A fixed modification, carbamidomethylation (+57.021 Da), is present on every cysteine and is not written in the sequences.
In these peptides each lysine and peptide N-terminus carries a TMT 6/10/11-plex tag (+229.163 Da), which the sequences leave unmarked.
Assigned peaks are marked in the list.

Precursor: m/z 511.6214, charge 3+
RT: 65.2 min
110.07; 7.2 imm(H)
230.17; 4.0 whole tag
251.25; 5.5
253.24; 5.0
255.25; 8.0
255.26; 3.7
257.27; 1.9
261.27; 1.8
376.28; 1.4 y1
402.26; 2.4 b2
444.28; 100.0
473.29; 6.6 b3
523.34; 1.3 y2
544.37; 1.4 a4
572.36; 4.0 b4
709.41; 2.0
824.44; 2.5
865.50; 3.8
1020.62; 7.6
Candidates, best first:
#1 ATAVHN[Deamidated]GEFK, very high
Formula: C63[13C]8H111N15[15N]2O20
Intensity explained: 17%
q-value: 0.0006
Taxon: Cyprinodon variegatus

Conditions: Sample origin: Cyprinodon variegatus. The sample: run type: fraction series; material: liver; sex: male; TMT mix: 5 ethinyl estradiol 100 ng/L pools and 5 solvent control (DMSO) pools; time: 7 days exposure. Cleavage enzyme: trypsin. Mass spectrometer used: LTQ Orbitrap Elite.